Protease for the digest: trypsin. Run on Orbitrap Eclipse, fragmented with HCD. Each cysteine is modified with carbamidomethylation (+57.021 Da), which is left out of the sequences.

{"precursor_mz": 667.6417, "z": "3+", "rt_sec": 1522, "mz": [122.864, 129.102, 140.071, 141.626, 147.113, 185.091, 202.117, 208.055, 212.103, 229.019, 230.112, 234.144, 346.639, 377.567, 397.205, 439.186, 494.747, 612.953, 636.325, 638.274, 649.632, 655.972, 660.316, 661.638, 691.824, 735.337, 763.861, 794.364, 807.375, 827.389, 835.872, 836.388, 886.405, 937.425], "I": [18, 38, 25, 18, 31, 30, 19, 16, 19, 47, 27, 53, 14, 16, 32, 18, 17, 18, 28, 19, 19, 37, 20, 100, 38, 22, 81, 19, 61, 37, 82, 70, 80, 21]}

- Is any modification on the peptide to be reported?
  No modification to report.

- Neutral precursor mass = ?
  1999.903 Da, calculated as (m/z − 1.00728) × 3.

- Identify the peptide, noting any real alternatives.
  QTTGSGSSQELDREQYSK
Conf.: 0.99

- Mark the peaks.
  * 147.113 = y1
* 234.144 = y2
* 397.205 = y3
* 691.824 = y11^2+
* 735.337 = y12^2+
* 763.861 = y13^2+
* 807.375 = y14^2+
* 835.872 = y15^2+
* 886.405 = y16^2+
* 230.112 = b2
* 129.102 = y1-H2O
* 212.103 = b2-H2O
* 794.364 = b15-NH3^2+
* 202.117 = a2
* 661.638 = parent-H2O^3+

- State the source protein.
  Regulating synaptic membrane exocytosis protein 1 (RIMS1, Q86UR5), residues 1304 to 1321.